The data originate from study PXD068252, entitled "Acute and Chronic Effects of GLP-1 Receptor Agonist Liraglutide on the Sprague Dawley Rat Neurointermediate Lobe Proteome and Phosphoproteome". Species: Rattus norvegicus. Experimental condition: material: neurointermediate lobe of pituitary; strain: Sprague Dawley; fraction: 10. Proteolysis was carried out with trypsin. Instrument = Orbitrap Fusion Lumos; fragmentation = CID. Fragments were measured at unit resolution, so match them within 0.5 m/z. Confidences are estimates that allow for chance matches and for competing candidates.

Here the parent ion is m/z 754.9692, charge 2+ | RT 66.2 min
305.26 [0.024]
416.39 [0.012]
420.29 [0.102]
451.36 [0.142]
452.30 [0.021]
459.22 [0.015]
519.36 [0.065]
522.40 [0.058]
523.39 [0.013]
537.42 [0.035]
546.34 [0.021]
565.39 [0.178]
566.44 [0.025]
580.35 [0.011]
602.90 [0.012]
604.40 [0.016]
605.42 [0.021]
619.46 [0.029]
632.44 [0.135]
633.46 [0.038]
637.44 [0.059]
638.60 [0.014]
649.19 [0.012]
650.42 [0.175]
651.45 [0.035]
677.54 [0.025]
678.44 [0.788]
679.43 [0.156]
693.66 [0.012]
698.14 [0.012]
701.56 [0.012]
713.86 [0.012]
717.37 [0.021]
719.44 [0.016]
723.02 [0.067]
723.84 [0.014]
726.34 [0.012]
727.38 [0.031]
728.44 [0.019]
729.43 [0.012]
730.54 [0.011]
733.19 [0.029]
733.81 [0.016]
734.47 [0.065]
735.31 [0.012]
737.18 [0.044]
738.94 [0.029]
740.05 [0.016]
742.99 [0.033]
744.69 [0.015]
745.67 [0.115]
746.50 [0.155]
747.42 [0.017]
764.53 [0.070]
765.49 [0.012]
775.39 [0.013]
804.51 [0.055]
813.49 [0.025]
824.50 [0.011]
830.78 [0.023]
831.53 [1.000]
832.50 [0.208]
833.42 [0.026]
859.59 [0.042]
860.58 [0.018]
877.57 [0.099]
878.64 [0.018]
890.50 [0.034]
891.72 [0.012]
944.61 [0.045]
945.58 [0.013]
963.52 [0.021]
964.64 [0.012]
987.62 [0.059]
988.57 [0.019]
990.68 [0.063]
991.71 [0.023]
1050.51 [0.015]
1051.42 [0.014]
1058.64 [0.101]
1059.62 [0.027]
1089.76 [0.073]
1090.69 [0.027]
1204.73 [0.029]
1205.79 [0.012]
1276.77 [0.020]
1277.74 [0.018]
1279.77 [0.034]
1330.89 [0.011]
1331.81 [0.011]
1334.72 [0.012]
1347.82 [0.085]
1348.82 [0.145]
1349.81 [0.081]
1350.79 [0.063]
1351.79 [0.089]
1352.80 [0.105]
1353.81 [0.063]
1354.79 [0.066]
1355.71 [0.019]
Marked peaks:
- 420.29: b1
- 451.36: y1
- 452.30: y1 isotope
- 519.36: b2
- 522.40: y2
- 523.39: y2 isotope
- 632.44: b3
- 650.42: y3
- 651.45: y3 isotope
- 745.67: b4
- 764.53: y4
- 765.49: y4 isotope
- 831.53: a5
- 859.59: b5
- 877.57: y5
- 878.64: y5 isotope
- 987.62: b6
- 988.57: b6 isotope
- 990.68: y6
- 991.71: y6 isotope
- 1058.64: b7
- 1059.62: b7 isotope
- 1089.76: y7
- 1090.69: y7 isotope
Interpretation: (tmtpro)-DVIINQAK(tmtpro)
Match probability: 0.99
Elemental formula: C55[13C]14H119N13[15N]4O19 | Calculated monoisotopic mass: 1507.9219 Da | Error: +1.3 ppm | Explained intensity: 41% | Bond coverage: 7 of 7 | Protein match: Echinoderm microtubule-associated protein-like 4 (Eml4, A0A0G2K2Z0) | Residues: 217-224 | Precursor neutral mass: 1507.924 Da